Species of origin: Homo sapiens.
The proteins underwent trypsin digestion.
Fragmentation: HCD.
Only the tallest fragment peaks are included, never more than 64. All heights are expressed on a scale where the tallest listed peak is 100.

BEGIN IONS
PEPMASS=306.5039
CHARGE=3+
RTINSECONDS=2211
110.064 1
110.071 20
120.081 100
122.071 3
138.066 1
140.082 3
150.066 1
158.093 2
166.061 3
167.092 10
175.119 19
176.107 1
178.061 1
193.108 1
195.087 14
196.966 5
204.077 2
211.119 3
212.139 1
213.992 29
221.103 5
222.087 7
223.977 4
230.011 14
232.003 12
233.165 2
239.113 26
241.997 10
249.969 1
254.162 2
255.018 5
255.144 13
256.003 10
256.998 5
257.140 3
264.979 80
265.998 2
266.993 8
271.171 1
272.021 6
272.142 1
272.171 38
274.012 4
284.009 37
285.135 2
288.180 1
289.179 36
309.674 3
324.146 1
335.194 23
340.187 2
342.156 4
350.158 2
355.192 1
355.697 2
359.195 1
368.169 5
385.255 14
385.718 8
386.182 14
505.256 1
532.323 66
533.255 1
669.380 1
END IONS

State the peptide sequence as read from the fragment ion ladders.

The neutral mass calculated from the precursor m/z 306.5039 and charge 3+ is 916.490 Da.

y series from the C-terminal end, starting value H2O + H+ (19.018):
y1 175.119: +156.101 = R
y2 272.171: +97.052 = P
y3 385.255: +113.084 = L/I
y4 532.323: +147.068 = F
y5 669.380: +137.057 = H
Subtract the last y ion from the whole peptide (MH+): 248.12 = possibly F + T

b ladder from the N-terminus, baseline proton = 1.007:
b(n) 386.182: +385.175 = residues left unassigned
b(n) 533.255: +147.073 = F
Going from the last b ion to the whole peptide (MH+ minus water): 366.23 = residues left unassigned

Reading, N- to C-terminus: (248.12 Da)HFLPR (unresolved stretches are given as masses). L = Leu or Ile.

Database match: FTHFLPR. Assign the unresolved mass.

248.12 Da is FT, whose residues add up to 248.116.
The peptide's calculated mass is 916.492 Da.

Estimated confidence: near certain
Assigned peaks:
| m/z | ion |
|---|---|
| 110.071 | imm H |
| 120.081 | imm F |
| 158.093 | y1-NH3 |
| 175.119 | y1 |
| 211.119 | TH-CO internal |
| 221.103 | TH-H2O internal |
| 239.113 | TH internal |
| 254.162 | y2-H2O |
| 255.144 | y2-NH3 |
| 257.140 | HF-CO internal |
| 272.171 | y2 |
| 285.135 | HF internal |
| 335.194 | y5 2+ |
| 368.169 | b3-H2O |
| 385.255 | y3 |
| 385.718 | y6 2+ |
| 386.182 | b3 |
| 505.256 | a4 |
| 532.323 | y4 |
| 533.255 | b4 |
| 669.380 | y5 |